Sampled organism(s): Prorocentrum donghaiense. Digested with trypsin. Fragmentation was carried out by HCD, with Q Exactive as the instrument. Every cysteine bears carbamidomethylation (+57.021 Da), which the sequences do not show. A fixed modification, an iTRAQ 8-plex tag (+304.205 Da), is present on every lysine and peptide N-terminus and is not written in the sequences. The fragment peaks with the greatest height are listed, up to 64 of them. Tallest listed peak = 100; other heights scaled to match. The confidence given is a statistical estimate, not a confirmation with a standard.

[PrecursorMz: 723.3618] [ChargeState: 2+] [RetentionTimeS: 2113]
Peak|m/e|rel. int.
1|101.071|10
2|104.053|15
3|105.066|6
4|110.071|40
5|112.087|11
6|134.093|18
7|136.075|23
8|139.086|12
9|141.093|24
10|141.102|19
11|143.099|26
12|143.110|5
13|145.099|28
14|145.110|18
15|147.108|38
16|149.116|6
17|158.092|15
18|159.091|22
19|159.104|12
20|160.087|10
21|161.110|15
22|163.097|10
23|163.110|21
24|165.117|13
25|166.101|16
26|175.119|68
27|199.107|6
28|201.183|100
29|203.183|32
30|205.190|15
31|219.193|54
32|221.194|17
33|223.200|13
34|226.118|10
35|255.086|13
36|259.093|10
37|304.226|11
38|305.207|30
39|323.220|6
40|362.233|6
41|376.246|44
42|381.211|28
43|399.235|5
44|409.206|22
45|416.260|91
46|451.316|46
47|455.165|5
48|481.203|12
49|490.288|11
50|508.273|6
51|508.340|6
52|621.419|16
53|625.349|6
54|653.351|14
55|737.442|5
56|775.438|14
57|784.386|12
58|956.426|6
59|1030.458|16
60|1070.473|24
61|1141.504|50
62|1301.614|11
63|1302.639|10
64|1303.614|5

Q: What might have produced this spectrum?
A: {"ANYMMDAGLR": "confident"}

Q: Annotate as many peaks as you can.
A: 104.05 is imm M, 112.09 is imm R-NH3, 136.08 is imm Y, 158.09 is y1-NH3, 175.12 is y1, 376.25 is b1, 399.24 is y4-NH3, 416.26 is y4, 490.29 is b2, 625.35 is a3, 653.35 is b3, 784.39 is b4, 956.43 is y8, 1030.46 is b6, 1070.47 is y9, 1141.50 is b8-NH3

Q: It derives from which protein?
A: Uncharacterized protein (PCOR1329_LOCUS73896, A0ABN9XB44, Prorocentrum cordatum), residues 35 to 44.

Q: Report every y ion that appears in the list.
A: y1, y4, y8 and y9.

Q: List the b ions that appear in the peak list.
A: b1, b2, b3, b4 and b6.

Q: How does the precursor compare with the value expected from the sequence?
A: The error is -1.3 ppm relative to the theoretical m/z of 723.3628.